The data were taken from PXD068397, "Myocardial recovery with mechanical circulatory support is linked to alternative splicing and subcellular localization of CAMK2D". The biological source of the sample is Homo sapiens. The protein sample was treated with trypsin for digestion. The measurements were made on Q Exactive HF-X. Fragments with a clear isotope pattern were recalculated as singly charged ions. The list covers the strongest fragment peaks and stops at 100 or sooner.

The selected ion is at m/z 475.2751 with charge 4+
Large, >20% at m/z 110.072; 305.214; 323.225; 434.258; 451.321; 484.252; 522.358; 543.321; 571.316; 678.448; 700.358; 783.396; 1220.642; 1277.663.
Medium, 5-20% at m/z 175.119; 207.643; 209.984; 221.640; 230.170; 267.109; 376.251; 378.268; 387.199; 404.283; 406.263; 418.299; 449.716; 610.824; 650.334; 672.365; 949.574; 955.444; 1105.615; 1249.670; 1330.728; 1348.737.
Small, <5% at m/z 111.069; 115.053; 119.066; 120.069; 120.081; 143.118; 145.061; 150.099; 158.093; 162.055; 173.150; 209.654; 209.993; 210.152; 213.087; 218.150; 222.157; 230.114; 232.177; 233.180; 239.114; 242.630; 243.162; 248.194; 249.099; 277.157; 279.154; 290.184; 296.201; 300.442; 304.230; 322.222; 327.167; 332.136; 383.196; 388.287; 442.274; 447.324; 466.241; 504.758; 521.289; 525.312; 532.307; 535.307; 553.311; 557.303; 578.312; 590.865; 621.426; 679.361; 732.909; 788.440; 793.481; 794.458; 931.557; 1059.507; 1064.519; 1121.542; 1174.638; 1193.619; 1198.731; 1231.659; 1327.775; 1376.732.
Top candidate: (tmtpro)-TC(cam)VLAAQGDRAK(tmtpro)
Confidence: probable, 95%
Also possible: none found
PTMs: a TMTpro tag on the N-terminus, carbamidomethylation on C2 and a TMTpro tag on K12
Molecular formula: C68[13C]14H142N20[15N]4O24S
Mass error: +0.6 ppm
Backbone bonds with an ion: 6 of 11
Protein match: Zinc finger MYND domain-containing protein 10 (ZMYND10, O75800)
Protein positions: 429-440
Measured neutral mass: 1897.071 Da
Stretches of unproven order: C2-A5, A6-G8
Peak labels: 305.21 (intact tag), 378.27 (a1), 406.26 (b1), 451.32 (y1), 522.36 (y2), 525.31 (y7(2+)), 678.45 (y3), 793.48 (y4), 1105.62 (b8), 1220.64 (b9), 1348.74 (a10), 1376.73 (b10)